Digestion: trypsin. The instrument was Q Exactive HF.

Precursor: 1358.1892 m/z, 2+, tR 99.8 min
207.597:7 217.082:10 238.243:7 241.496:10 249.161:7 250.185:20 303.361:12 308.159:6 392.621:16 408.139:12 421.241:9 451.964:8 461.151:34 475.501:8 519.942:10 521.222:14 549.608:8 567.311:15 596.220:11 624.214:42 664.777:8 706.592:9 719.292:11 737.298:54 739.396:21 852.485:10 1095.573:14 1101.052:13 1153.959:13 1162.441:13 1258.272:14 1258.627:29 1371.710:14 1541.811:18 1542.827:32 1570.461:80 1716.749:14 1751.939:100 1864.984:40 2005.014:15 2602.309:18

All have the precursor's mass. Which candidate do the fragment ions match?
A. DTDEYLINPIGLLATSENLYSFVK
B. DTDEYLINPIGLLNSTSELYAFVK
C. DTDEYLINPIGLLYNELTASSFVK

Answer: C

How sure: very strong, 99%
Marked peaks: 567.311 y(5)+; 739.396 y(7)+; 852.485 y(8)+; 1095.573 y(10)+; 1258.627 y(11)+; 1371.710 y(12)+; 1541.811 y(14)+; 1751.939 y(16)+; 217.082 b(2)+; 461.151 b(4)+; 624.214 b(5)+; 737.298 b(6)+; 719.292 b(6)-H2O+; 596.220 a(5)+; 408.139 internal-DEY; 521.222 internal-DEYL; 1542.827 y(14)+ M+1